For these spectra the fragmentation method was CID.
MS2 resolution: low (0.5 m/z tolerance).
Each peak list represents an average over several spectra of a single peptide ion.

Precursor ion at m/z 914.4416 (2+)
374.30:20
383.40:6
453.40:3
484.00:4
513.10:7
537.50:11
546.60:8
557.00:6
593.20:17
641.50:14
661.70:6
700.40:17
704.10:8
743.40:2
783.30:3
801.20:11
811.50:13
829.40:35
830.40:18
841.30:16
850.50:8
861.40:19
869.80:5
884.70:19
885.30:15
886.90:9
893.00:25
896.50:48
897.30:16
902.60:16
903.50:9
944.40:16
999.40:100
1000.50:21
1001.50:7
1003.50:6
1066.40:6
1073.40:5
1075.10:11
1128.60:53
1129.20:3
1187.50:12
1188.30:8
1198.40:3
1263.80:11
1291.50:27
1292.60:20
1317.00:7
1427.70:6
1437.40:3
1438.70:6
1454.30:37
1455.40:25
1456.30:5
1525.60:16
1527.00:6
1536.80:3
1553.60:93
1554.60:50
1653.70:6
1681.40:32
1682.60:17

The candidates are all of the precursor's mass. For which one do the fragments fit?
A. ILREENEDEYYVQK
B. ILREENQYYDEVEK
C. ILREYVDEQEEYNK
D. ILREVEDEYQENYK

It is A, ILREENEDEYYVQK. Matches among the b and y ions: 19 for A, 9 for B, 5 for C and 5 for D.

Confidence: 0.99
Peak identities: 999.40 (b8), 1553.60 (b12), 1128.60 (b9), 1554.60 (b12 M+1), 829.40 (y6), 1291.50 (b10), 1000.50 (b8 M+1), 1292.60 (b10 M+1), 374.30 (y3), 830.40 (y6 M+1), 700.40 (y5), 841.30 (b13++), 944.40 (y7), 1525.60 (a12), 641.50 (b5), 811.50 (y6-H2O), 1187.50 (y9), 801.20 (y12++), 537.50 (y8++ or y4), 1188.30 (y9 M+1), 1427.70 (y11-H2O), 1653.70 (a13), 383.40 (b3), 1073.40 (y8), 1437.40 (b11-NH3), 1536.80 (b12-NH3)